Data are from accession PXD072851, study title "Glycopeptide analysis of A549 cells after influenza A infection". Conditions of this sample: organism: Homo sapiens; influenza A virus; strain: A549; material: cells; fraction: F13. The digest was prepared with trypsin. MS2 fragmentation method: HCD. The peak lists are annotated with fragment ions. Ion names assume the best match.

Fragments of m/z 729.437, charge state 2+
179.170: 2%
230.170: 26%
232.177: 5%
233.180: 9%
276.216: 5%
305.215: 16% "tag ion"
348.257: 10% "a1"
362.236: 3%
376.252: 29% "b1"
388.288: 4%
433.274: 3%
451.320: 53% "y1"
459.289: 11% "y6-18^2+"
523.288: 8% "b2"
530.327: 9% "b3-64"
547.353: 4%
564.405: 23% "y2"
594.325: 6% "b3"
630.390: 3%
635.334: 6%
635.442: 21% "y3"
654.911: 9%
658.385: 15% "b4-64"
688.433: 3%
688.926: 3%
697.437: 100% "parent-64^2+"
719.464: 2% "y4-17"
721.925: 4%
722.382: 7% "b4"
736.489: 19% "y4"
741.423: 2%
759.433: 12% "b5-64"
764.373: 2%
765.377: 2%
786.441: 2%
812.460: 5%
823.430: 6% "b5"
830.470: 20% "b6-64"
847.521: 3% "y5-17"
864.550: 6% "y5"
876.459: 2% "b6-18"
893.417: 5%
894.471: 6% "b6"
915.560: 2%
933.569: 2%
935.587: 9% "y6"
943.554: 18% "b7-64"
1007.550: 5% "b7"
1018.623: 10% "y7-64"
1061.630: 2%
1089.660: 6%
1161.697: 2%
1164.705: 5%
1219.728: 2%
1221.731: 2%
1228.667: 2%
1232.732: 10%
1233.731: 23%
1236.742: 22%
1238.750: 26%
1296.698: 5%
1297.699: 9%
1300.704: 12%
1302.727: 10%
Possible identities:
1. (tmtpro)-AM(ox)AQTAIK(tmtpro) (confidence 99%)
Modifications: a TMTpro tag on the N-terminus, oxidation on M2 and a TMTpro tag on K8 | Explained intensity: 63% | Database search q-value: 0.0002 | Protein: CUGBP Elav-like family member 1 (CELF1, Q92879) | Order not fixed by the main ion series: none